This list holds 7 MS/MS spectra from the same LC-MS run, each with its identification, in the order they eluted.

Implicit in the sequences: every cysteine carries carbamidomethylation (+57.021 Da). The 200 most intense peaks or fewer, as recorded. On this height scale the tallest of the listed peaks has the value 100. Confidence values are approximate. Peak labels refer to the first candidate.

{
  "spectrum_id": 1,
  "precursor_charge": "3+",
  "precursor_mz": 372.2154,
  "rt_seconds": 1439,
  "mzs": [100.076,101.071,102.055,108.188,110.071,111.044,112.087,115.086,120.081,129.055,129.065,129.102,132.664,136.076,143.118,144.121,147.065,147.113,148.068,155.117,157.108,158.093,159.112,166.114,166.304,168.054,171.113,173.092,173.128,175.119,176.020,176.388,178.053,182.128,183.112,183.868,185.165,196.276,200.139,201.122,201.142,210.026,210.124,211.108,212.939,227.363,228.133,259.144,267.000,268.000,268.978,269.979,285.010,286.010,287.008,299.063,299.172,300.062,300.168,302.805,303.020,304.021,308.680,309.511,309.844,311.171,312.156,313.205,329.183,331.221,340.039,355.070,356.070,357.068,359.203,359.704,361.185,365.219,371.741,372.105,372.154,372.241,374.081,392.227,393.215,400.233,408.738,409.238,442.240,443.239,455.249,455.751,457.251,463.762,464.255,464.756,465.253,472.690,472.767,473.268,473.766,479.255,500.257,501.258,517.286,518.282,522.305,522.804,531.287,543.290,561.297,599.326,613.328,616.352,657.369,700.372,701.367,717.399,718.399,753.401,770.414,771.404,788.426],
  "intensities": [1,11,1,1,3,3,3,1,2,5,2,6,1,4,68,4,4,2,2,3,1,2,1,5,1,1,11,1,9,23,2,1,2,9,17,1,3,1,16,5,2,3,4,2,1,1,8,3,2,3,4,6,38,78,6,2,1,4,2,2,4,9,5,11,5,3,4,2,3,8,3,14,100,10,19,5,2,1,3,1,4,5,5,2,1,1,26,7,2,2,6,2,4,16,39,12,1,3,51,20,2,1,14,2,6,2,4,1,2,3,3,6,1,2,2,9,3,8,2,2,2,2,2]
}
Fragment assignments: [(101.071, "Imm-Q"), (102.055, "Imm-E"), (112.087, "Imm-R-NH3"), (143.118, "a2"), (144.121, "a2 iso1"), (157.108, "y1-H2O"), (158.093, "y1-NH3"), (166.114, "y2²⁺"), (171.113, "b2"), (175.119, "y1"), (259.144, "y4²⁺"), (299.172, "b3"), (300.168, "y5-NH3²⁺"), (308.680, "y5²⁺"), (311.171, "internal QVT-H2O"), (329.183, "internal QVT"), (331.221, "y2"), (359.203, "y6²⁺"), (359.704, "y6²⁺ iso1"), (408.738, "y7²⁺"), (409.238, "y7²⁺ iso1"), (442.240, "internal VGER"), (443.239, "y3-NH3"), (463.762, "y8-H2O²⁺"), (464.255, "y8-NH3²⁺"), (464.756, "y8-NH3²⁺ iso1"), (472.767, "y8²⁺"), (473.268, "y8²⁺ iso1"), (473.766, "y8²⁺ iso2"), (500.257, "y4-NH3"), (501.258, "y4-NH3 iso1"), (517.286, "y4"), (522.305, "y9²⁺"), (522.804, "y9²⁺ iso1"), (599.326, "y5-NH3"), (616.352, "y5"), (700.372, "y6-NH3"), (717.399, "y6"), (718.399, "y6 iso1")]
Interpretation: AVQVTVGERR, very strong, 99%
Mass error: -1.0 ppm
Bond coverage: 8 of 9
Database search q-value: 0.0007
Precursor neutral mass: 1113.624 Da

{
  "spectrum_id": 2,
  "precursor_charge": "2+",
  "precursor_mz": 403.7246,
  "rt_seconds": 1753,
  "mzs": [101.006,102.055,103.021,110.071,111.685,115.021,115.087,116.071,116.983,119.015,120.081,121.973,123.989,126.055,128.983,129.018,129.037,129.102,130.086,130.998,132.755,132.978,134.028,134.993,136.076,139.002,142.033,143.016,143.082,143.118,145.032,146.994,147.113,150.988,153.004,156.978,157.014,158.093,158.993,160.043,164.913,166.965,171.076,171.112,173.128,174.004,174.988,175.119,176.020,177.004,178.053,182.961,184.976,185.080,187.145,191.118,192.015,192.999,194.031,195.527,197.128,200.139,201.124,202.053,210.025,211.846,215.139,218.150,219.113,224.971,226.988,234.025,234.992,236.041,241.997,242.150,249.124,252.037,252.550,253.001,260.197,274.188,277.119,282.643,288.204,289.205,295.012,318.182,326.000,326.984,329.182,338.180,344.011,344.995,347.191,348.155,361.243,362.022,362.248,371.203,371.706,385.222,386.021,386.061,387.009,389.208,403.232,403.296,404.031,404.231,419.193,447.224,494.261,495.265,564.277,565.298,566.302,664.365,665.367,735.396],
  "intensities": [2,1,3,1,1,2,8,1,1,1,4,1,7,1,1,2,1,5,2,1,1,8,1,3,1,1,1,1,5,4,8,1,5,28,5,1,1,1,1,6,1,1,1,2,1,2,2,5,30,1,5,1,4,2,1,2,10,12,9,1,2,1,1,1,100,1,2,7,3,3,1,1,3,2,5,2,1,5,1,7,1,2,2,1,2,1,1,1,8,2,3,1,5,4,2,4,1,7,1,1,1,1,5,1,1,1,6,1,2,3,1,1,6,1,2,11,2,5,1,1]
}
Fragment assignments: [(102.055, "Imm-E"), (115.087, "a2"), (120.081, "Imm-F"), (129.102, "y1-H2O"), (130.086, "y1-NH3"), (143.082, "b2"), (147.113, "y1"), (200.139, "y2-H2O"), (201.124, "y2-NH3"), (218.150, "y2"), (242.150, "b3"), (329.182, "y3-H2O"), (347.191, "y3"), (494.261, "y4"), (495.265, "y4 iso1"), (565.298, "y5"), (566.302, "y5 iso1"), (664.365, "y6"), (665.367, "y6 iso1"), (735.396, "y7")]
Interpretation: AAVAFEAK, strong, 90%
Mass error: +1.5 ppm
Bond coverage: 7 of 7
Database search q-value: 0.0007
Precursor neutral mass: 805.435 Da

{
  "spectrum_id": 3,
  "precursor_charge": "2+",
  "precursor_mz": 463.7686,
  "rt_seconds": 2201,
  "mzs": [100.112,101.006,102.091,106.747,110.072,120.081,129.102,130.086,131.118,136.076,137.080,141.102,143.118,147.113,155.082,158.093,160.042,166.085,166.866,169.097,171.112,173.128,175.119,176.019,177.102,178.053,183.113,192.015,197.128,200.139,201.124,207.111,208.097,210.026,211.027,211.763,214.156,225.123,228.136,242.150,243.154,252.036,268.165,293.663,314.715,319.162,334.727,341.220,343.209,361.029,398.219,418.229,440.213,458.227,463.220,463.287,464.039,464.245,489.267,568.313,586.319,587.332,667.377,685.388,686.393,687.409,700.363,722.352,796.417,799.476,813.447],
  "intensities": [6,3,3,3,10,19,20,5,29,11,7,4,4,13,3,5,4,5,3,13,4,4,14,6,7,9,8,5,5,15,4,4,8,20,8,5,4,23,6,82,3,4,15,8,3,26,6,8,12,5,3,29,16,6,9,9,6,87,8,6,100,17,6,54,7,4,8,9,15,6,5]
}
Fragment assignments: [(129.102, "y1-H2O"), (130.086, "y1-NH3"), (141.102, "internal PA-CO"), (143.118, "internal AV-CO"), (147.113, "y1"), (169.097, "internal PA"), (171.112, "internal AV"), (197.128, "internal VP"), (200.139, "internal QV-CO"), (214.156, "a2"), (225.123, "b2-NH3"), (228.136, "internal QV"), (242.150, "b2"), (243.154, "b2 iso1"), (268.165, "internal VPA"), (293.663, "y6²⁺"), (319.162, "y3"), (341.220, "b3"), (398.219, "y8-H2O²⁺"), (418.229, "y4"), (440.213, "internal PAVGD"), (489.267, "y5"), (568.313, "y6-H2O"), (586.319, "y6"), (667.377, "y7-H2O"), (685.388, "y7"), (686.393, "y7 iso1"), (796.417, "y8-NH3"), (813.447, "y8")]
Interpretation: IQVPAVGDK, very strong, 99%
Mass error: -0.7 ppm
Bond coverage: 7 of 8
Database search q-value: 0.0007
Precursor neutral mass: 925.523 Da

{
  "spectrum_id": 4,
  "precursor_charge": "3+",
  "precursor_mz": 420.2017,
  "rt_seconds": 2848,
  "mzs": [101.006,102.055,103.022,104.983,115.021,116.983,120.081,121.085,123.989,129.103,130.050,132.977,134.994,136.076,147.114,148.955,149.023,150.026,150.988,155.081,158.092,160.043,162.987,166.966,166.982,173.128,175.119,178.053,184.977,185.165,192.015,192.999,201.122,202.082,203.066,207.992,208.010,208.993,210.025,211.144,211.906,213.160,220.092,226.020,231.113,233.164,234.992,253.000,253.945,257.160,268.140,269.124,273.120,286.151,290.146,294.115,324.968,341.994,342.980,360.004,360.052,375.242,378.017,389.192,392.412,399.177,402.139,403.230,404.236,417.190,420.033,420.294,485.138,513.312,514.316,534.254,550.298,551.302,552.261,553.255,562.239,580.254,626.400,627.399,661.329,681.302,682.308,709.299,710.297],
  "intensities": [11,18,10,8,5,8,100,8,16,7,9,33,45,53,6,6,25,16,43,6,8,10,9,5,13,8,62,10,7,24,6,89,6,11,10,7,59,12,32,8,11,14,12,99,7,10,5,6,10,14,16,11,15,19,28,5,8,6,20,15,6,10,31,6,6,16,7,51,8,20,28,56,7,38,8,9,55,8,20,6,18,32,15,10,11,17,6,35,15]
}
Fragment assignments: [(102.055, "a1"), (120.081, "Imm-F"), (121.085, "Imm-F iso1"), (136.076, "Imm-Y"), (158.092, "y1-NH3"), (175.119, "y1"), (268.140, "b2-H2O"), (269.124, "b2-NH3"), (273.120, "y2-NH3"), (286.151, "b2"), (290.146, "y2"), (389.192, "a3"), (399.177, "b3-H2O"), (403.230, "y3"), (404.236, "y3 iso1"), (417.190, "b3"), (550.298, "y4"), (551.302, "y4 iso1"), (552.261, "a4"), (562.239, "b4-H2O"), (580.254, "b4"), (661.329, "y5-H2O"), (681.302, "a5"), (682.308, "a5 iso1"), (709.299, "b5"), (710.297, "b5 iso1")]
Interpretation: ERMYEFLDR, very strong, 99%
Mass error: +1.6 ppm
Bond coverage: 7 of 8
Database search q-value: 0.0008
Precursor neutral mass: 1257.583 Da

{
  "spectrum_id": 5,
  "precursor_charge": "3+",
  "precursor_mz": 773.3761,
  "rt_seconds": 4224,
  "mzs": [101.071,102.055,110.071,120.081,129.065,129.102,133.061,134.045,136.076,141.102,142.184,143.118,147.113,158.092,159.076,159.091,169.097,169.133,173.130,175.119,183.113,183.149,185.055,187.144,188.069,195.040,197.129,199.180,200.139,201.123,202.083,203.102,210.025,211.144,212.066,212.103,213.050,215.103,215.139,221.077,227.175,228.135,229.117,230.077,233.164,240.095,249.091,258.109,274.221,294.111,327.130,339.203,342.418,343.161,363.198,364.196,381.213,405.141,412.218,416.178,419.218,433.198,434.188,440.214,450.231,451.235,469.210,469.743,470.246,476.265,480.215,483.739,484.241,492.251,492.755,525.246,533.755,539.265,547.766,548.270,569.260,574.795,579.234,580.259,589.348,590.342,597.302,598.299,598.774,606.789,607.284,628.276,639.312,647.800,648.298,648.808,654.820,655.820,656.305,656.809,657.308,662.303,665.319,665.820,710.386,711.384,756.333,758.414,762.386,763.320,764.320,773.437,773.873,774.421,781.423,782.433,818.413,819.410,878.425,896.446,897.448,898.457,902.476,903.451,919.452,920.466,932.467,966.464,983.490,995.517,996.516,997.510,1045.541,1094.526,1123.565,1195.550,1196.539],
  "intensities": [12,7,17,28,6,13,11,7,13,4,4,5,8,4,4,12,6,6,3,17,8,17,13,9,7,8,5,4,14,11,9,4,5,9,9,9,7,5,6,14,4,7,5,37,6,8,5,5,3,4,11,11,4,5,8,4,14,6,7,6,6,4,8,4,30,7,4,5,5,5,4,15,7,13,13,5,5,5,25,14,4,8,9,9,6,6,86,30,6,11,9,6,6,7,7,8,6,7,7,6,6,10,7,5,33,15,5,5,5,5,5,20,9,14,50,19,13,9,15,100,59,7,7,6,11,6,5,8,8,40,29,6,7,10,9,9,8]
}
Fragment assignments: [(101.071, "Imm-Q"), (102.055, "Imm-E"), (110.071, "Imm-H"), (120.081, "Imm-F"), (158.092, "y1-NH3"), (175.119, "y1"), (183.149, "internal PI-CO"), (187.144, "internal LT-CO"), (197.129, "internal LT-H2O"), (200.139, "internal QV-CO"), (202.083, "a2"), (211.144, "internal PI"), (212.066, "b2-H2O"), (212.103, "internal NP"), (213.050, "b2-NH3"), (215.103, "internal VD"), (215.139, "internal LT"), (228.135, "internal QV"), (230.077, "b2"), (249.091, "internal TM(+15.99)"), (258.109, "internal EQ"), (327.130, "b3"), (339.203, "internal PIQ"), (343.161, "internal QVD"), (363.198, "y3"), (405.141, "internal M(+15.99)EQ"), (412.218, "a4"), (433.198, "y4-NH3"), (440.214, "b4"), (450.231, "y4"), (451.235, "y4 iso1"), (476.265, "internal PIQH"), (525.246, "b9-NH3²⁺"), (533.755, "b9²⁺"), (589.348, "internal PIQHL"), (597.302, "y5"), (662.303, "b11²⁺"), (710.386, "y6"), (711.384, "y6 iso1"), (781.423, "y7"), (782.433, "y7 iso1"), (818.413, "b7"), (819.410, "b7 iso1"), (878.425, "y8-H2O"), (896.446, "y8"), (897.448, "y8 iso1"), (898.457, "y8 iso2"), (919.452, "b8"), (995.517, "y9"), (996.516, "y9 iso1"), (1123.565, "y10"), (1195.550, "b10")]
Interpretation: DNPIQHLTM(+15.99)EQVDAIFSSTR, very strong, 99%
Mass error: +2.4 ppm
Bond coverage: 15 of 19
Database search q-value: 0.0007
Precursor neutral mass: 2317.106 Da

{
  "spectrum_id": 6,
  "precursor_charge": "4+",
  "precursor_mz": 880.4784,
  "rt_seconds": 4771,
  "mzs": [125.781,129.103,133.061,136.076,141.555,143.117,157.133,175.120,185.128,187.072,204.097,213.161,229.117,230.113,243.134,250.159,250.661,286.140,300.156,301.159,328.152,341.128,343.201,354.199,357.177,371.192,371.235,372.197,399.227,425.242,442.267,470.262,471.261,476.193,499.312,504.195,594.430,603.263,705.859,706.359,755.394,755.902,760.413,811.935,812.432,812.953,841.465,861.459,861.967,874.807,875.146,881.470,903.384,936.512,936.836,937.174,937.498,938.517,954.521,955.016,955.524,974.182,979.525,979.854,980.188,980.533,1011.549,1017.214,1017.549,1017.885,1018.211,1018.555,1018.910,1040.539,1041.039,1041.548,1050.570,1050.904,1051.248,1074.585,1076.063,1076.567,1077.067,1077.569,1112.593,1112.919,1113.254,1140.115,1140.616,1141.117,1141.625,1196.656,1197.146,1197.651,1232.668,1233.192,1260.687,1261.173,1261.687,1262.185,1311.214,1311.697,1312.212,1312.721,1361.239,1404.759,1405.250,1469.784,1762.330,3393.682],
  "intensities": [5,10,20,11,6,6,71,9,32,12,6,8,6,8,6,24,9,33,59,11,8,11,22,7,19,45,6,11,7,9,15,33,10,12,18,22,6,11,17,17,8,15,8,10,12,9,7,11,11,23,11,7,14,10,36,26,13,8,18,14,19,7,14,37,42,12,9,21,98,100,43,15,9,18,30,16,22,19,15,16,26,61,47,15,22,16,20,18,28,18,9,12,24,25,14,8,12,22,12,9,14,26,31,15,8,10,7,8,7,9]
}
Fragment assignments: [(157.133, "a2"), (175.120, "y1"), (185.128, "b2"), (230.113, "internal TGA"), (250.159, "y4²⁺"), (250.661, "y4²⁺ iso1"), (286.140, "internal DAV"), (300.156, "b3"), (301.159, "b3 iso1"), (371.192, "b4"), (372.197, "b4 iso1"), (399.227, "internal LDAV"), (442.267, "a5"), (470.262, "b5"), (471.261, "b5 iso1"), (499.312, "y4"), (705.859, "y13²⁺"), (706.359, "y13²⁺ iso1"), (755.394, "y14²⁺"), (760.413, "y22³⁺"), (811.935, "y15²⁺"), (812.432, "y15²⁺ iso1"), (861.459, "y16²⁺"), (861.967, "y16²⁺ iso1"), (936.512, "y28³⁺"), (954.521, "y18²⁺"), (955.016, "y18²⁺ iso1"), (955.524, "y18²⁺ iso2"), (979.525, "y29³⁺"), (979.854, "y29³⁺ iso1"), (980.188, "y29³⁺ iso2"), (1017.214, "y30³⁺"), (1040.539, "y20²⁺"), (1041.039, "y20²⁺ iso1"), (1041.548, "y20²⁺ iso2"), (1074.585, "b23-H2O²⁺"), (1076.063, "y21²⁺"), (1076.567, "y21²⁺ iso1"), (1077.067, "y21²⁺ iso2"), (1077.569, "y21²⁺ iso3"), (1140.115, "y22²⁺"), (1140.616, "y22²⁺ iso1"), (1141.117, "y22²⁺ iso2"), (1141.625, "y22²⁺ iso3"), (1196.656, "y23²⁺"), (1260.687, "y25²⁺"), (1311.214, "y26²⁺")]
Interpretation: ALDAVIESVTGALKAGDSVVLVGFGTFSVTDRPAR, very strong, 99%
Mass error: +1.8 ppm
Bond coverage: 19 of 34
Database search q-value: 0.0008
Precursor neutral mass: 3517.884 Da

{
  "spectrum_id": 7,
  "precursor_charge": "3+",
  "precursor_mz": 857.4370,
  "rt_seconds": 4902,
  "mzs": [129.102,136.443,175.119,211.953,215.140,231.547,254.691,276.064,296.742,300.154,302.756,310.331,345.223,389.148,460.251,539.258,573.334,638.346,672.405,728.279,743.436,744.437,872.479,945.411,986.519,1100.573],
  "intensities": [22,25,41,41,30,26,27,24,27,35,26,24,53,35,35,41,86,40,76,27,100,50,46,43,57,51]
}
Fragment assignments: [(175.119, "y1"), (215.140, "a2"), (276.064, "internal CD"), (300.154, "internal LAD"), (345.223, "y3"), (389.148, "internal ICD"), (460.251, "y4"), (539.258, "b5-H2O"), (573.334, "y5"), (672.405, "y6"), (743.436, "y7"), (744.437, "y7 iso1"), (872.479, "y8"), (945.411, "b8"), (986.519, "y9"), (1100.573, "y10")]
Interpretation: ELAGWICDILADLNNEAVIDAVR, strong, 90%
Mass error: +1.8 ppm
Bond coverage: 10 of 22
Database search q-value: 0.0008
Precursor neutral mass: 2569.289 Da

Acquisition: The proteins had been digested by trypsin.